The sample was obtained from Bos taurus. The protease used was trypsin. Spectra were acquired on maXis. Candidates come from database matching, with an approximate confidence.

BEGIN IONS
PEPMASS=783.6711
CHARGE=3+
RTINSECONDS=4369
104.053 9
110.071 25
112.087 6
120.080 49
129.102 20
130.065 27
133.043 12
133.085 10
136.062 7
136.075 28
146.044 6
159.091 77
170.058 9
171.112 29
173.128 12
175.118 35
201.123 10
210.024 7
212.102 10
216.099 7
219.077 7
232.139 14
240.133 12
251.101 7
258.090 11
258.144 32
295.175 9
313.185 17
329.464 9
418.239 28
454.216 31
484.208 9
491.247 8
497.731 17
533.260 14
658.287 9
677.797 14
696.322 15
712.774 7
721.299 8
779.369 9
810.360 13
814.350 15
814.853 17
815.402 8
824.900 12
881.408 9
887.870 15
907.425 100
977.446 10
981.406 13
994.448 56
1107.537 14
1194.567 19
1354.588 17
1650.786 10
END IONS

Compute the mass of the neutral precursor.
The m/z less the proton mass (1.00728), all multiplied by 3, is 2347.991 Da.

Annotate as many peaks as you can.
y1 175.12, y3 418.24, y4 533.26, y5 696.32, y6 810.36, y7 907.43, y7^2 454.22, y8 994.45, y8^2 497.73, y9 1107.54, y10 1194.57, y11 1354.59, y11^2 677.80, y13^2 814.35, y14^2 887.87, b2 171.11, b3 258.14, y8-NH3 977.45, b3-H2O 240.13, internal-SL-CO 173.13, internal-SL 201.12, internal-PN 212.10, internal-SM 219.08, imm(M) 104.05, imm(R-NH3) 112.09, imm(C(cam)) 133.04, imm(Y) 136.08, imm(W) 159.09, y13^2 isotope 814.85

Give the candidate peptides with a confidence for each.
IGSMWM(+15.99)SWC(+57.02)SLSPNYDKDR
Confidence in the match: strong